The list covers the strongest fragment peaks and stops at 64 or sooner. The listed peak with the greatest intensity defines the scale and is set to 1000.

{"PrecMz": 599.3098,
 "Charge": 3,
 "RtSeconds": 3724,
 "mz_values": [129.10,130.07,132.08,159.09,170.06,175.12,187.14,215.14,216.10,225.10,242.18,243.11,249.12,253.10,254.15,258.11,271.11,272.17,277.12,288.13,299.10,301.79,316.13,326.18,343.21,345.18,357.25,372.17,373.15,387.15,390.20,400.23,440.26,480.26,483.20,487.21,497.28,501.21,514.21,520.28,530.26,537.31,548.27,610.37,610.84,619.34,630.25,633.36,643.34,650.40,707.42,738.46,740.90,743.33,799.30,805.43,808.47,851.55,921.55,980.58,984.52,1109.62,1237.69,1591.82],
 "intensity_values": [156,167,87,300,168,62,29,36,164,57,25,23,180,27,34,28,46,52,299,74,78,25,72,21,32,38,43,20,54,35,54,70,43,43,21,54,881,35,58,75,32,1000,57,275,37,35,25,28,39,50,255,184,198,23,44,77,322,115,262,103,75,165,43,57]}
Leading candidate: WEGWQEELKLPGPAR
Chance of being right: 0.99
Molecular formula: C83H122N22O23
Calculated mass: 1794.9053 Da
Precursor mass error: +1.3 ppm
Explained intensity: 42%
Bond coverage: 13 of 14
Taxon: Sordaria macrospora
Measured neutral mass: 1794.908 Da
Labelled peaks: y1 (175.12), y3 (343.21), y4 (400.23), y5 (497.28), y6 (610.37), y7 (738.46), y8 (851.55), y9 (980.58), y10 (1109.62), y11 (1237.69), y13++ (740.90), y14++ (805.43), b2 (316.13), b3 (373.15), y5-NH3 (480.26), y11-NH3++ (610.84), y14-H2O (1591.82), b6-NH3 (799.30), a2 (288.13), int(LK) (242.18), int(QE) (258.11), int(GWQ) (372.17), int(QEE) (387.15), int(EGWQ) (501.21), W immonium (159.09)

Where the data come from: Origin (species): Sordaria macrospora. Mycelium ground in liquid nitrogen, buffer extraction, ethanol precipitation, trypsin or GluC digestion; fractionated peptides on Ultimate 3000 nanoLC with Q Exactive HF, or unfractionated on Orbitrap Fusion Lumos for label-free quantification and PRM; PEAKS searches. The sample: strain: R19027 (wild type); genotype: wild type; genome: PRJNA391581; material: mycelium; time: 7 days; medium: BMM liquid medium; method: trypsin digestion, pH 8. Proteolytic enzyme: trypsin.